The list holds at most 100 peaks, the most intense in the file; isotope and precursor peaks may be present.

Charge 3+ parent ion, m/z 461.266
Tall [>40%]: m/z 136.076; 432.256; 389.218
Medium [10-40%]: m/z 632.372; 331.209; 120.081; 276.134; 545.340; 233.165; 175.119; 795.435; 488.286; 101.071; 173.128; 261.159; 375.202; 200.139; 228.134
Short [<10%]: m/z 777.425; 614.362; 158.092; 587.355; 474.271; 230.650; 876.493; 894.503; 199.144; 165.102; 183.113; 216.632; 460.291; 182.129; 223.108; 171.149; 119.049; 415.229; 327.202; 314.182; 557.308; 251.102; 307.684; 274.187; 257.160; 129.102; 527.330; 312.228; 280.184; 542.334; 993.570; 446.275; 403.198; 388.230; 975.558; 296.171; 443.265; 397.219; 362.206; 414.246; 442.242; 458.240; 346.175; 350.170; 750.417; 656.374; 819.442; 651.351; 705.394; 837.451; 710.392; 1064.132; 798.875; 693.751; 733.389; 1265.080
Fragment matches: 136.076 immonium Y, 432.256 y4+, 389.218 b3+, 632.372 y6+, 331.209 y3+, 120.081 immonium F, 276.134 int. FQ, 545.340 y5+, 233.165 a2+, 175.119 y1+, 795.435 y7+, 488.286 b4+, 101.071 immonium Q, 261.159 b2+, 375.202 int. FQV, 200.139 int. QV-CO, 228.134 int. QV, 777.425 y7-H2O+, 614.362 y6-H2O+, 158.092 y1-NH3+, 587.355 b5+, 474.271 int. FQVV, 876.493 y8-H2O+, 894.503 y8+, 199.144 int. VV, 216.632 y4++, 460.291 a4+, 223.108 int. YS-CO, 171.149 int. VV-CO, 415.229 y4-NH3+, 327.202 int. QVV, 314.182 y3-NH3+, 251.102 int. YS, 307.684 y6-H2O++, 274.187 y2+, 257.160 y2-NH3+, 527.330 y5-H2O+, 993.570 y9+, 975.558 y9-H2O+, 362.206 int. VVY, 414.246 y4-H2O+, 350.170 int. VYS, 750.417 b6+, 819.442 b7-H2O+, 837.451 b7+, 733.389 b6-NH3+
Interpretation: IFQVVYSLTGVR (99%)
Modifications: none | Monoisotopic mass: 1380.7765 Da | Share of listed intensity explained: 90% | Cleavages seen: 10 of 11 | Order taken from the database: I1-F2

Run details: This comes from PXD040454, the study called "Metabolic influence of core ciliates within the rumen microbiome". The analysed material came from Capra hircus. Sample details: material: rumen fluid. For digestion, trypsin was used. What were the spectra measured on? Q Exactive HF.